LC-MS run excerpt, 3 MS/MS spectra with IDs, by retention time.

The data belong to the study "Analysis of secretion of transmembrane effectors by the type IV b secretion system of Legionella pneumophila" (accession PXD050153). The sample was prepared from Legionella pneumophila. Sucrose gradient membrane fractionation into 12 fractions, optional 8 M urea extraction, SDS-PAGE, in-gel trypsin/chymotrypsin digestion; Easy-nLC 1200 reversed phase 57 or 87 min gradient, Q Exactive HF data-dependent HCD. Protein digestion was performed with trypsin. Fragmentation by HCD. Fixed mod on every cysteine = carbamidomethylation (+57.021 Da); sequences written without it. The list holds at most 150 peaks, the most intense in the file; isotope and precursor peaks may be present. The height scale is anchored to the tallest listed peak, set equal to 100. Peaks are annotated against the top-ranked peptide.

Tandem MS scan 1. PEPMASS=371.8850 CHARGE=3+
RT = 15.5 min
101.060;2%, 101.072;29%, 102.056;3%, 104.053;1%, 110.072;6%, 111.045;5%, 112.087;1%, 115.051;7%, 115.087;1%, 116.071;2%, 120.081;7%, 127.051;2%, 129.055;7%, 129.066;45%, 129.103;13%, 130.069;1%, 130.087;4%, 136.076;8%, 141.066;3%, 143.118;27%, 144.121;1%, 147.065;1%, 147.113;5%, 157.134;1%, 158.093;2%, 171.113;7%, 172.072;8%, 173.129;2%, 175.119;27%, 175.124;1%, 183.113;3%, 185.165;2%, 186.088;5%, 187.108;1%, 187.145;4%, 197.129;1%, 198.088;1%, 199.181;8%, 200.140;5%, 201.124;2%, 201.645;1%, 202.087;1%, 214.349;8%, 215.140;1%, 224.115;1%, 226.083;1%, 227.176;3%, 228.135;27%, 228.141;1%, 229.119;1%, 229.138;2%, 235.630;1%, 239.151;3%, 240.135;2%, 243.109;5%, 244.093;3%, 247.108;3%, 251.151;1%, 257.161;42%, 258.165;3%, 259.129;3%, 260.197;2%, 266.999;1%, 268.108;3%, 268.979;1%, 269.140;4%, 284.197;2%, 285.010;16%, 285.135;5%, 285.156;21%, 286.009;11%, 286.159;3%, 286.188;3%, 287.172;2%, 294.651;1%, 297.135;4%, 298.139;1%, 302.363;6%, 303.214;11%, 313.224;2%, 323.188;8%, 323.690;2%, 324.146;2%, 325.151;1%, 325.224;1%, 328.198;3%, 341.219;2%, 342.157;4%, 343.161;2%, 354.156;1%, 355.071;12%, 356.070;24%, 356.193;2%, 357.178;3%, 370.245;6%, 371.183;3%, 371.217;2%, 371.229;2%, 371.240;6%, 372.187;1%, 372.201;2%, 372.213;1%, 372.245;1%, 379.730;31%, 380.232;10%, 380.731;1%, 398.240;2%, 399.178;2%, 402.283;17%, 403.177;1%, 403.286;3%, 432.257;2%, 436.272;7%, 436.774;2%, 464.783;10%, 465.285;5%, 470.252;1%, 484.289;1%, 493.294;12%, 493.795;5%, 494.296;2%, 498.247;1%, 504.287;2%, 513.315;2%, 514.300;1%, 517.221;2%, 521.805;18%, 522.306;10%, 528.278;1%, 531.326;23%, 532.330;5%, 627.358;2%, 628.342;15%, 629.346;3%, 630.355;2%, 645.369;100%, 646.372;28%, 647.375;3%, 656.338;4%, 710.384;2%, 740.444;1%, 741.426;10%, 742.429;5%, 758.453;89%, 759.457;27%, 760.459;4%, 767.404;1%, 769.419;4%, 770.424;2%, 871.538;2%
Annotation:
y1+: 175.119
y2+: 303.214
y3+: 402.283
y3++: 201.645
y4+: 531.326
y5+: 645.369
y5++: 323.188
y6+: 758.453
y6++: 379.730
y7+: 871.538
y7++: 436.272
y8++: 464.783
y9++: 493.294
y10++: 521.805
b2+: 129.066
b3+: 186.088
b4+: 243.109
b5+: 356.193
y2-NH3+: 286.188
y4-H2O+: 513.315
y4-NH3+: 514.300
y4-H2O++: 257.161
y5-H2O+: 627.358
y5-NH3+: 628.342
y6-H2O+: 740.444
y6-NH3+: 741.426
y9-H2O++: 484.289
a2+: 101.072
a3+: 158.093
a5+: 328.198
internal GG: 115.051
internal GI-CO: 143.118
internal GI: 171.113
internal GGG: 172.072
internal II-CO: 199.181
internal IN-CO: 200.140
internal EV-CO: 201.124
internal NE-H2O: 226.083
internal II: 227.176
internal IN: 228.135
internal EV: 229.119
internal NE: 244.093
internal GII: 284.197
internal GGGI: 285.156
internal NEV-H2O: 325.151
internal IIN: 341.219
internal NEV: 343.161
internal INE: 357.178
internal GIIN: 398.240
imm. E: 102.056
imm. R-NH3: 112.087
b2+ iso1: 130.069
internal GI-CO iso1: 144.121
internal IN iso1: 229.138
internal GGGI iso1: 286.159
y5++ iso1: 323.690
y6++ iso1: 380.232
y6++ iso2: 380.731
y3+ iso1: 403.286
y7++ iso1: 436.774
y8++ iso1: 465.285
y9++ iso1: 493.795
y9++ iso2: 494.296
y10++ iso1: 522.306
y4+ iso1: 532.330
y5-NH3+ iso1: 629.346
y5-NH3+ iso2: 630.355
y5+ iso1: 646.372
y5+ iso2: 647.375
y6-NH3+ iso1: 742.429
y6+ iso1: 759.457
y6+ iso2: 760.459
Best hit: AGGGIINEVKR 0.99
Formula: C47H84N16O15
Monoisotopic mass: 1112.6302 Da
Share of listed intensity explained: 75%
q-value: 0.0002
Stretches of unproven order: none

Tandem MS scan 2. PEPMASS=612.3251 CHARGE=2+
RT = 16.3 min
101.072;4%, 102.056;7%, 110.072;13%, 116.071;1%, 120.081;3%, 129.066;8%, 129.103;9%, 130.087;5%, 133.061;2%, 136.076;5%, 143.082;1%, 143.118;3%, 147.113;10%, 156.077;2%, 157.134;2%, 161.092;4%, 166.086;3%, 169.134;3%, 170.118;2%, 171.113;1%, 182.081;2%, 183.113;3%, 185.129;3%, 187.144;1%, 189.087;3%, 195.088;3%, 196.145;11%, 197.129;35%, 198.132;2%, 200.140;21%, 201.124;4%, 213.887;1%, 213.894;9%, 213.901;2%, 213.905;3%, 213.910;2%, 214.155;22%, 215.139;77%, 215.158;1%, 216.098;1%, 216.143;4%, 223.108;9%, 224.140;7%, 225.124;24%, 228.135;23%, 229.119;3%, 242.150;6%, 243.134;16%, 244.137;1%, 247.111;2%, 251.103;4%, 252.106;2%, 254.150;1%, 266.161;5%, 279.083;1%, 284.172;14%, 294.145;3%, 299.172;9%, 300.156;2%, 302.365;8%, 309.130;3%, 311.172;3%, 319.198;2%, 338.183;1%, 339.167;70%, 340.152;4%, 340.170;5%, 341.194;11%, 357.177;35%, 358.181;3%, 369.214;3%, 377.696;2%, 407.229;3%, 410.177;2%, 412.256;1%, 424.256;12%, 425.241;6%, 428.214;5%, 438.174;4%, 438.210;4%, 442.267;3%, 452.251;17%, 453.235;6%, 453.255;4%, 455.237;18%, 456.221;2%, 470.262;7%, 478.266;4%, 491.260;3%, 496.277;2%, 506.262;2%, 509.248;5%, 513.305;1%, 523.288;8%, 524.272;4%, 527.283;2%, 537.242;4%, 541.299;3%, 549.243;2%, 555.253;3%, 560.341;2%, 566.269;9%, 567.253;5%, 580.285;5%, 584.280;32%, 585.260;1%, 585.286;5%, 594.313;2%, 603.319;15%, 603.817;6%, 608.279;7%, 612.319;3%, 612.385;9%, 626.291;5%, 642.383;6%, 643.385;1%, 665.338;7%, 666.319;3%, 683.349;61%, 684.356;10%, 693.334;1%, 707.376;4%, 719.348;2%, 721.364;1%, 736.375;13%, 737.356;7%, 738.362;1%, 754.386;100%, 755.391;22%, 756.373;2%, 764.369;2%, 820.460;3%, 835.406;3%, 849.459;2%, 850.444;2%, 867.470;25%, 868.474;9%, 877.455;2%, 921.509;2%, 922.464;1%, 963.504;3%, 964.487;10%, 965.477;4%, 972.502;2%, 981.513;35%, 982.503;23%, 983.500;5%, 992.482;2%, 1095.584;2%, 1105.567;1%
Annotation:
y1+: 147.113
y2+: 284.172
y3+: 341.194
y4+: 455.237
y5+: 584.280
y6+: 683.349
y7+: 754.386
y7++: 377.696
y8+: 867.470
y9+: 981.513
y9++: 491.260
b2+: 243.134
b3+: 357.177
b4+: 470.262
b5+: 541.299
y1-H2O+: 129.103
y1-NH3+: 130.087
y2-H2O+: 266.161
y4-NH3+: 438.210
y5-H2O+: 566.269
y5-NH3+: 567.253
y6-H2O+: 665.338
y6-NH3+: 666.319
y7-H2O+: 736.375
y7-NH3+: 737.356
y8-H2O+: 849.459
y8-NH3+: 850.444
y9-H2O+: 963.504
y9-NH3+: 964.487
b2-H2O+: 225.124
b3-H2O+: 339.167
b3-NH3+: 340.152
b4-H2O+: 452.251
b4-NH3+: 453.235
b5-H2O+: 523.288
b5-NH3+: 524.272
b9-H2O+: 922.464
a1+: 102.056
a2+: 215.139
a4+: 442.267
a5+: 513.305
parent-H2O++: 603.319
parent++: 612.319
internal AV-CO: 143.118
internal LA-CO: 157.134
internal AV: 171.113
internal LA: 185.129
internal GH: 195.088
internal IN-CO: 200.140
internal VE-CO: 201.124
internal IN: 228.135
internal VE: 229.119
internal NLA: 299.172
internal AVE: 300.156
internal NGH: 309.130
internal INLA: 412.256
internal ENGH: 438.174
imm. H: 110.072
a2+ iso1: 216.143
b2+ iso1: 244.137
b3-H2O+ iso1: 340.170
b3+ iso1: 358.181
b4-H2O+ iso1: 453.255
y5+ iso1: 585.286
parent-H2O++ iso1: 603.817
y6+ iso1: 684.356
y7-NH3+ iso1: 738.362
y7+ iso1: 755.391
y8+ iso1: 868.474
Best hit: Q(deam)INLAVENGHK 0.95
Formula: C52H86N16O18
Monoisotopic mass: 1222.6306 Da
Share of listed intensity explained: 72%
Stretches of unproven order: Q1-I2

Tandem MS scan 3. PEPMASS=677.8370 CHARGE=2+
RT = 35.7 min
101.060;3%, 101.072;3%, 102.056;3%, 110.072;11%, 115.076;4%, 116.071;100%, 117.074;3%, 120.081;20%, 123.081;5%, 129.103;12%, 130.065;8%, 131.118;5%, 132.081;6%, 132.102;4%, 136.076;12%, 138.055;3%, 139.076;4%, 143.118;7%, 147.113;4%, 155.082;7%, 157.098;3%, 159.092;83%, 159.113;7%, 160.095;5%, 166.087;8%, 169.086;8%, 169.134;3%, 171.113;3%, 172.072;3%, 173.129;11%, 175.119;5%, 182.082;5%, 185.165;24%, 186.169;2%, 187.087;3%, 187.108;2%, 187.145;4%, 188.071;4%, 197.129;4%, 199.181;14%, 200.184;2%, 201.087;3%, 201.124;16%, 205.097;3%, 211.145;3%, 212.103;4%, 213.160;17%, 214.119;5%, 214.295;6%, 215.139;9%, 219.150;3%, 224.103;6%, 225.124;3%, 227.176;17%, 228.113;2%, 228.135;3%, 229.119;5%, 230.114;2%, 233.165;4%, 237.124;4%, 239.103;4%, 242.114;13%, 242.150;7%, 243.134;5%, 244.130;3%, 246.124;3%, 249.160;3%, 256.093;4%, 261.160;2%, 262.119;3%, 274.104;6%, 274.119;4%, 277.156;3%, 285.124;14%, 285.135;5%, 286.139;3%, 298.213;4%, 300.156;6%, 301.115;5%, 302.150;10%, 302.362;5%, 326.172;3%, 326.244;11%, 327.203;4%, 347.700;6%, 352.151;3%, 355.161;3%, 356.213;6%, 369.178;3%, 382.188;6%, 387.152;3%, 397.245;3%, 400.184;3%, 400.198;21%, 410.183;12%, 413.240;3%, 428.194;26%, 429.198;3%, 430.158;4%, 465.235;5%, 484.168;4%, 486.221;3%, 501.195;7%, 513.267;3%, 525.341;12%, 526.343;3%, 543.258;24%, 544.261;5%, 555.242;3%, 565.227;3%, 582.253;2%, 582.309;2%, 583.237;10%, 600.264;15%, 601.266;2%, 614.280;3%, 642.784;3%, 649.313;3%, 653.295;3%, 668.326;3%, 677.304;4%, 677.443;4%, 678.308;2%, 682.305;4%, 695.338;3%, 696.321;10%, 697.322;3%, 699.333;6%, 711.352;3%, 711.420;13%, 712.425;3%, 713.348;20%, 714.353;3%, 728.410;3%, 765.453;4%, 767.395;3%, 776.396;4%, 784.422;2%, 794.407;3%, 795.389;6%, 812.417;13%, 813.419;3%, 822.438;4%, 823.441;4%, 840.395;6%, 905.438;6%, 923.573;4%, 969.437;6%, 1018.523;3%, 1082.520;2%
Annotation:
y1+: 116.071
y2+: 302.150
y5+: 543.258
b2+: 213.160
b3+: 327.203
b5+: 513.267
b7+: 713.348
b8+: 812.417
y4-H2O+: 428.194
b7-H2O+: 695.338
b7-NH3+: 696.321
b8-H2O+: 794.407
b8-NH3+: 795.389
a2+: 185.165
a8+: 784.422
internal PGS-H2O: 224.103
internal PGS: 242.114
internal EAV: 300.156
internal NGE: 301.115
internal GEEA: 387.152
internal VNGE: 400.184
internal EEAV: 429.198
internal NGEE: 430.158
imm. E: 102.056
imm. W: 159.092
y1+ iso1: 117.074
imm. W iso1: 160.095
a2+ iso1: 186.169
y5+ iso1: 544.261
b7-NH3+ iso1: 697.322
b7+ iso1: 714.353
b8+ iso1: 813.419
Best hit: IVNGEEAVPGSWP 0.99
Formula: C61H91N15O20
Monoisotopic mass: 1353.6565 Da
Share of listed intensity explained: 40%
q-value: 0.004
Stretches of unproven order: I1-V2, G4-E5, E6-A7, P9-S11